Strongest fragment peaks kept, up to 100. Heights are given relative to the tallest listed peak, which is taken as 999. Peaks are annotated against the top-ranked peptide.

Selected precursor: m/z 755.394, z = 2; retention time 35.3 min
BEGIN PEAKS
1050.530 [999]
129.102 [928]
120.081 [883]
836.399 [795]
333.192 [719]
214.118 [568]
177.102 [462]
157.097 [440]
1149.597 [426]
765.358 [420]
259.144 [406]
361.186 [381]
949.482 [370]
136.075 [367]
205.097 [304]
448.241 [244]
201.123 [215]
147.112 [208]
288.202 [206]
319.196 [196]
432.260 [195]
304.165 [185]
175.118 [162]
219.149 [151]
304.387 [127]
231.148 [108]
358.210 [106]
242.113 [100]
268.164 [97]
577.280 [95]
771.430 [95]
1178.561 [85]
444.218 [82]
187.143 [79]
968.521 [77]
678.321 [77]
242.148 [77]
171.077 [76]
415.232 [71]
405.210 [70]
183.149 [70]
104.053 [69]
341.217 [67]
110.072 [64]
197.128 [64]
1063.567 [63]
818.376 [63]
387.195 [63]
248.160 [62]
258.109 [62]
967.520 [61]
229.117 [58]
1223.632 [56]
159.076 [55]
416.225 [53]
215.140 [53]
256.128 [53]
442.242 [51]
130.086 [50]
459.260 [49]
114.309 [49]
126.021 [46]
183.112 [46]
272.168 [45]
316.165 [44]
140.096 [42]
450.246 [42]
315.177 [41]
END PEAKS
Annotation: 120.081 -> immonium F, 129.102 -> a(2), 130.086 -> y(1)-17, 147.112 -> y(1), 157.097 -> b(2), 159.076 -> internal AS, 177.102 -> internal GF-28, 183.112 -> internal VT-18, 187.143 -> internal TL-28, 197.128 -> internal TL-18, 201.123 -> internal VT, 205.097 -> internal GF, 214.118 -> b(3), 215.140 -> internal TL, 248.160 -> y(2), 304.165 -> internal VGF, 319.196 -> y(3), 333.192 -> a(4), 361.186 -> b(4), 405.210 -> internal GFVT, 442.242 -> b(5)-18, 448.241 -> y(4), 577.280 -> y(5), 678.321 -> y(6), 765.358 -> y(7), 836.399 -> y(8), 949.482 -> y(9), 1050.530 -> y(10), 1149.597 -> y(11)
ID: GVGFVTLASTEEATK (99%)
Calculated monoisotopic mass: 1508.7722 Da; Backbone bonds with an ion: 13 of 14; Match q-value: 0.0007; Precursor neutral mass: 1508.773 Da

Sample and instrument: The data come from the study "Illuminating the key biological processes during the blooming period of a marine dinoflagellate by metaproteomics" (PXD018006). Organism: Prorocentrum donghaiense. Metaproteomic comparison of field-collected cells of the bloom-forming marine dinoflagellate Prorocentrum donghaiense at non-bloom, mid-bloom and late-bloom stages, asking how high biomass growth is sustained under low CO2 and inorganic nutrients. The deposited runs appear to be high-pH fractions of peptide samples. The sample: material: cells (field phytoplankton); setting: coastal sea, dinoflagellate bloom area; extract: tryptic peptides, high-pH reversed-phase fraction. Digestion: trypsin. MS instrument: Q Exactive HF | fragmentation: HCD.